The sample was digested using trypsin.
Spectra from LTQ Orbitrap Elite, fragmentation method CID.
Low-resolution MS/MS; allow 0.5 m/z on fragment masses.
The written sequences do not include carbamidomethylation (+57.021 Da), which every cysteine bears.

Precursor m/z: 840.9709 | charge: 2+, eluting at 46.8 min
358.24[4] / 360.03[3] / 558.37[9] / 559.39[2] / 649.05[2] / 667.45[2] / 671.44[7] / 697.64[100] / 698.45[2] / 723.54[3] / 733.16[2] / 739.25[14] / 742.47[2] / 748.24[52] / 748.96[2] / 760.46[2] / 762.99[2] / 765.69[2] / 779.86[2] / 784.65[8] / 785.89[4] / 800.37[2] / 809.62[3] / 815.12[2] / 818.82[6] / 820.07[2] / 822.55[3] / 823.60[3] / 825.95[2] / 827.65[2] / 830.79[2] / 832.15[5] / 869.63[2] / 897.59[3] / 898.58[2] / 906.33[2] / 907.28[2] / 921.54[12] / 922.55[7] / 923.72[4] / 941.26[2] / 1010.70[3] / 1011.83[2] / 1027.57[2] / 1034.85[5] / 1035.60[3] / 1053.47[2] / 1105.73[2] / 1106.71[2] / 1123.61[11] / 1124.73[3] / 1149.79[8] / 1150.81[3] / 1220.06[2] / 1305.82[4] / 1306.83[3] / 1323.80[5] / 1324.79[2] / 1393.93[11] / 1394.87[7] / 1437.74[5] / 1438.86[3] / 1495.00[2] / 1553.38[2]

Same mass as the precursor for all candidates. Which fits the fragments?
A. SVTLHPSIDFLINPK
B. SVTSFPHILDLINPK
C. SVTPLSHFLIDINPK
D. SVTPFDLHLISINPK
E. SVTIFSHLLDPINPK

D, namely SVTPFDLHLISINPK. b and y ions matched in the spectrum: 7 for A, 9 for B, 9 for C, 18 for D and 7 for E.

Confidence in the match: 99%
Peak assignments:
- y3+, 358.24
- y5+, 558.37
- y6+, 671.44
- y7+, 784.65
- y8+, 921.54
- y9+, 1034.85
- y10+, 1149.79
- y11++, 649.05
- y12+, 1393.93
- y12++, 697.64
- y13++, 748.24
- b7+, 760.46
- b8+, 897.59
- b9+, 1010.70
- b10+, 1123.61
- b12+, 1323.80
- b13+, 1437.74
- y13-H2O++, 739.25
- b7-H2O+, 742.47
- b12-H2O+, 1305.82
- precursor-H2O++, 832.15
- y5+ isotope, 559.39
- b8+ isotope, 898.58
- y8+ isotope, 922.55
- b9+ isotope, 1011.83
- b10+ isotope, 1124.73
- y10+ isotope, 1150.81
- b12-H2O+ isotope, 1306.83
- b12+ isotope, 1324.79
- y12+ isotope, 1394.87
- b13+ isotope, 1438.86